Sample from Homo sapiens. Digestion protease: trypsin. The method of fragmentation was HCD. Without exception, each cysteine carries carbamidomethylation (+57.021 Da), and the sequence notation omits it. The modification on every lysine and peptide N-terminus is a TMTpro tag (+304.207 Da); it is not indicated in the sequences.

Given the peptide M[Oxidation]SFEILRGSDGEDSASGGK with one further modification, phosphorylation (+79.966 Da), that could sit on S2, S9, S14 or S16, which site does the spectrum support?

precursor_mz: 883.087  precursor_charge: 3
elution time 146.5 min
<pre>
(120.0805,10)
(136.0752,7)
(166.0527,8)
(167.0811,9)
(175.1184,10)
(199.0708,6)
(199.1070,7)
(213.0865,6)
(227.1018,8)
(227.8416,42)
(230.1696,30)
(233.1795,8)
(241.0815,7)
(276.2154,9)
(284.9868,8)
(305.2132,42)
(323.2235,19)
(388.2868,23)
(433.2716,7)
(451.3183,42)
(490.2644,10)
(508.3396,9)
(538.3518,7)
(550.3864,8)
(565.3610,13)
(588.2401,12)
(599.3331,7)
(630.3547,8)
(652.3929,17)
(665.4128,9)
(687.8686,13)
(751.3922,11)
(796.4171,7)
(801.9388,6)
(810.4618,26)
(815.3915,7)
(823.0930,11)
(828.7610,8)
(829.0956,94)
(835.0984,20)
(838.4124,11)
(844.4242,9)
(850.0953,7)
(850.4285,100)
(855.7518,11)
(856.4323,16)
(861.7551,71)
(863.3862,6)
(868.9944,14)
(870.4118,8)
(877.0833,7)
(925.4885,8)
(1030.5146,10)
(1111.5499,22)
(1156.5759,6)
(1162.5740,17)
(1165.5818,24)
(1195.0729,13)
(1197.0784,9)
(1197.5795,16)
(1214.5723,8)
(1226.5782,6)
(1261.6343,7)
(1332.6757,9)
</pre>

What is seen for y(6) at 810.4618, y(7) at 925.4885 and y(9) at 1111.5499 fits S9 and does not fit S14. Ion(s) b(7)^2 at 599.3331 and b(4) at 815.3915: match for S9, no match for S2. Compatible with y(4) at 652.3929, y(6) at 810.4618 and y(9) at 1111.5499: S9. Not compatible: S16. site: S9 | peptide: M[Oxidation]SFEILRGS[Phospho]DGEDSASGGK.

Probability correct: 0.95
Peak assignments: 451.3183: y(1), 508.3396: y(2), 565.3610: y(3), 652.3929: y(4), 810.4618: y(6), 925.4885: y(7), 1111.5499: y(9), 1226.5782: y(10), 815.3915: b(4), 599.3331: b(7)^2, 751.3922: b(4)-CH4SO, 870.4118: b(13)-H3PO4^2, 850.4285: parent-H3PO4^3, 861.7551: parent-CH4SO^3, 877.0833: parent-H2O^3, 120.0805: immonium F, 305.2132: cleaved tag